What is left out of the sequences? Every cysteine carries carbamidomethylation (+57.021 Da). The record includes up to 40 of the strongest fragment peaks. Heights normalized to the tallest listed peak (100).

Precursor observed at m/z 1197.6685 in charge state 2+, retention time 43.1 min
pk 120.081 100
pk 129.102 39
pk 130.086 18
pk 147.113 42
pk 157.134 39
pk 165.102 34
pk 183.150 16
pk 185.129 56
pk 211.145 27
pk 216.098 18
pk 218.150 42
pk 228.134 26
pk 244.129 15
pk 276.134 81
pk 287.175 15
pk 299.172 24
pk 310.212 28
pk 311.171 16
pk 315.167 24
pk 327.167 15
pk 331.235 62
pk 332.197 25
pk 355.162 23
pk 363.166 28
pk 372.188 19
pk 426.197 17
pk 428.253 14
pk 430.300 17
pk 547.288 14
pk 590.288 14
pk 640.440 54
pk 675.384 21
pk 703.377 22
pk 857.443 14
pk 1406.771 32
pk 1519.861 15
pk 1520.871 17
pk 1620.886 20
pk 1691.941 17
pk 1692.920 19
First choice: AIFQSGVATLGTYTSKEPLVIAK (firm, 99%)
Modified residues: none; Calculated mass: 2393.3206 Da; Error: +0.8 ppm; Matched intensity: 81%; Backbone bonds with an ion: 12 of 22; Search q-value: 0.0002; Residues the ladder does not order: A1-I2, Q4-S5, G6-V7, A8-T9, T12-E17, P18-L19
Fragment annotation:
120.08  immonium F
129.10  y1-18
130.09  y1-17
147.11  y1
157.13  a2
183.15  int(PL-28)
185.13  b2
211.15  int(PL)
216.10  int(QS)
218.15  y2
228.13  int(GVA)
244.13  int(SGV)
276.13  int(FQ)
310.21  int(PLV)
315.17  int(SGVA)
331.24  y3
332.20  b3
363.17  int(FQS)
372.19  int(QSGV)
430.30  y4
547.29  b5
640.44  y6
675.38  y12^2+
703.38  b7
857.44  b9-18
1406.77  y13
1519.86  y14
1520.87  y14 iso1
1691.94  y16

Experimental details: Sample organism: Salmo salar. Naive Atlantic salmon were challenged with the amoeba Paramoeba perurans, the cause of amoebic gill disease, and gill and serum were sampled from unchallenged controls and at 2, 3, 4, 7, 9, 11 and 14 days post-inoculation (four fish per timepoint). Label-free proteomics compared each timepoint with naive controls to characterise the early host immune response. This deposit holds serum runs only. The sample: material: blood serum. The protease used was trypsin. Precursors were fragmented using HCD; instrument: Q Exactive.